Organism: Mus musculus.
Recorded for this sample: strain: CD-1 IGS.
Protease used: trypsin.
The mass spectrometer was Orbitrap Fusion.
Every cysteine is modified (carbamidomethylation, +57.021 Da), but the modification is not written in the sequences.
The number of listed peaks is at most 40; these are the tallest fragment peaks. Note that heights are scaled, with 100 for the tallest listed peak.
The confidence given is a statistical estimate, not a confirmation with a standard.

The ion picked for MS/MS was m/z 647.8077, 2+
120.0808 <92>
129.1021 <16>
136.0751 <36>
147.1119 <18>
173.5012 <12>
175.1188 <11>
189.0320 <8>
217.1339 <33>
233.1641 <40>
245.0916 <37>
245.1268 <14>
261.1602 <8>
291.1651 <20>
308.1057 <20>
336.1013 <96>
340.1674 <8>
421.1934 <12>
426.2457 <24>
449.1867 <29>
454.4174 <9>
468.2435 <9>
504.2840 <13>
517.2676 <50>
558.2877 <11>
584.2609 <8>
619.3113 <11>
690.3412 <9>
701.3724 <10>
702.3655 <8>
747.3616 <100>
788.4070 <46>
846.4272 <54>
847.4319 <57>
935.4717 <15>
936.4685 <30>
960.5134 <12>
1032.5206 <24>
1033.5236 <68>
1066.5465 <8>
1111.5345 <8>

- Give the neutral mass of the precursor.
  Evaluating 2 × (m/z − 1.00728) gives 1293.601 Da.

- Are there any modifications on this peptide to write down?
  Yes, it has formylation on the N-terminus.

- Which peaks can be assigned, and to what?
  147.1119 (y_1 +K) | 291.1651 (y_3 +GS) | 504.2840 (y_5 +NV) | 619.3113 (y_6 +D) | 690.3412 (y_7 +A) | 747.3616 (y_8 +G) | 846.4272 (y_9 +V) | 189.0320 (b_1 +(+27.99)-C) | 336.1013 (b_2 +F) | 449.1867 (b_3 +I) | 129.1021 (y_1-18) | 308.1057 (a_2) | 421.1934 (a_3) | 233.1641 (int(FI-28)) | 261.1602 (int(FI)) | 120.0808 (immonium F) | 847.4319 (y_9+i)

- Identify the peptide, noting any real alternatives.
  (+27.99)-CFIVGADNVGSK
Match confidence: good, 90%
Not ruled out: none found

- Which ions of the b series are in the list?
  b1, b2 and b3.